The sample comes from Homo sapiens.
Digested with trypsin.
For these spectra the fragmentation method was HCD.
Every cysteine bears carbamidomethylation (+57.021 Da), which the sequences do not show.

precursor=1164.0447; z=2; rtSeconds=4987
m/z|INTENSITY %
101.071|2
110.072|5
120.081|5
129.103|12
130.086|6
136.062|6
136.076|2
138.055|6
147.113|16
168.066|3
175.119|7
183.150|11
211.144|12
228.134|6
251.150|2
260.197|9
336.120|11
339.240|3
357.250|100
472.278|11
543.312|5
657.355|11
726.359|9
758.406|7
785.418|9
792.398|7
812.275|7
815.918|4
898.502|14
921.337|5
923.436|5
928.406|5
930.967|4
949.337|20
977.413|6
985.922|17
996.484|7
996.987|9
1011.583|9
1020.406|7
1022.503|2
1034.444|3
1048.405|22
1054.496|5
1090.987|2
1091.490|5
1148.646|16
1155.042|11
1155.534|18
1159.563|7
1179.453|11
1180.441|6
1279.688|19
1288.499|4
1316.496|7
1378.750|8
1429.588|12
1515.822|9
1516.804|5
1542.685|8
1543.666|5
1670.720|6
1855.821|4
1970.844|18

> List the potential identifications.
1) YGN[Deamidated]MTEDHVMHLLQNADPLK, 0.99

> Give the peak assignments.
y3 at 357.250, b9 at 1048.405, b8 at 949.337, y11 at 1279.688, p-NH3++ at 1155.534, b17 at 1970.844, b17++ at 985.922, y10 at 1148.646, y1 at 147.113, y8 at 898.502, b12 at 1429.588, int(PL) at 211.144, y1-H2O at 129.103, p-H2O++ at 1155.042, y6 at 657.355, int(PL-CO) at 183.150, y4 at 472.278, b3 at 336.120, b10 at 1179.453, y7 at 785.418, y17++ isotope at 996.987, y2 at 260.197, y9 at 1011.583, y13 at 1515.822, y12 at 1378.750, b13 at 1542.685, a9 at 1020.406, b7 at 812.275, y17++ at 996.484, y13++ at 758.406, b11 at 1316.496, b17-NH3++ at 977.413, y1-NH3 at 130.086, b14 at 1670.720, a8 at 921.337, imm. H at 110.072, b16++ at 928.406, y5 at 543.312, b19++ isotope at 1091.490, y16++ at 930.967, y14++ at 815.918, b16 at 1855.821, y3-H2O at 339.240, b18++ at 1034.444, imm. Y at 136.076, imm. Q at 101.071, int(HL) at 251.150, b19++ at 1090.987

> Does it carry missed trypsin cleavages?
None.

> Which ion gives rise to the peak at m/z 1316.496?
It is b11 at m/z 1316.496: the first 11 residues (YGNMTEDHVMH), charge 1+.

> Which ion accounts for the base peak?
The signal at m/z 357.250 is annotated y3: the last 3 residues (PLK), charge 1+.

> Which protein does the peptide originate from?
HLA class II histocompatibility antigen gamma chain (CD74, P04233), residues 134 to 153.